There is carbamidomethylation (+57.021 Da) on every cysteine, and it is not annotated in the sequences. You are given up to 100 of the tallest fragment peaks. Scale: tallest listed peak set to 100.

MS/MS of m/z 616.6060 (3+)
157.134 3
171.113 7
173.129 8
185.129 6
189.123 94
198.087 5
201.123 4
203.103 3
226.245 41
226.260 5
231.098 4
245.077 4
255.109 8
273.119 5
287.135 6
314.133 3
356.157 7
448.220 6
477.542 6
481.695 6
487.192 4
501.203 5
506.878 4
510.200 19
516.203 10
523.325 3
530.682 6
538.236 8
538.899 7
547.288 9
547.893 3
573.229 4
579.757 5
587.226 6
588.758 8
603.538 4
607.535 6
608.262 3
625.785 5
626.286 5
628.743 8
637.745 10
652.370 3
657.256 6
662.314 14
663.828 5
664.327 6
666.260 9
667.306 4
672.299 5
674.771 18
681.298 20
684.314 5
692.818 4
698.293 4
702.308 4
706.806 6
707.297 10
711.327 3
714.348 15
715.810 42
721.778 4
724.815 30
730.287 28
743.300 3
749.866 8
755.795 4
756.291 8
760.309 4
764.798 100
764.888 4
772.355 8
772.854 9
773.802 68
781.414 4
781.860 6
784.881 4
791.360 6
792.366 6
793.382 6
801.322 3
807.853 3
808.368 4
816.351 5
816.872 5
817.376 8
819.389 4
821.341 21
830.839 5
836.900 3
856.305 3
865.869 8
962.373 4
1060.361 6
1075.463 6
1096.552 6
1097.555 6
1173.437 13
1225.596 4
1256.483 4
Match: DGS(ph)M(ox)HLHDALTGQSIAV
Match confidence: 0.99
Formula: C73H119N22O30PS | Monoisotopic mass: 1846.7921 Da | Precursor error: +2.2 ppm | Explained intensity: 55% | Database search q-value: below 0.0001 | Measured neutral mass: 1846.796 Da | Order not fixed by the main ion series: D1-A9
Interpreted peaks:
  157.134 int(AL-CO)
  171.113 y2-H2O
  173.129 int(SI-CO)
  185.129 int(AL)
  189.123 y2
  201.123 int(SI)
  255.109 int(GQS-H2O)
  273.119 int(GQS)
  287.135 int(TGQ)
  481.695 b9-H3PO4++
  530.682 b9++
  538.236 b10-H3PO4++
  547.288 y11-H2O++
  587.226 b10++
  588.758 b11-H3PO4++
  628.743 b11-H2O++
  637.745 b11++
  657.256 b12-H2O++
  666.260 b12++
  681.298 b13-H3PO4++
  721.778 b13-NH3++
  724.815 b14-H3PO4++
  730.287 b13++
  764.798 b14-H2O++
  773.802 b14++
  816.872 b16-H3PO4++
  817.376 b16-H3PO4++ iso1
  821.341 b15-H2O++
  865.869 b16++
  962.373 b9-H3PO4
  1060.361 b9
  1075.463 b10-H3PO4
  1173.437 b10
  1256.483 b11-H2O

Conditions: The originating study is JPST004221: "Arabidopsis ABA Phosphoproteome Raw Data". Sampled organism(s): Arabidopsis thaliana. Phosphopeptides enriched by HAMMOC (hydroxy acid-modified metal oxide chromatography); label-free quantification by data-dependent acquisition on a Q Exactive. Peptides were generated by digestion with trypsin. The instrument in this experiment was Q Exactive; ions were fragmented by HCD.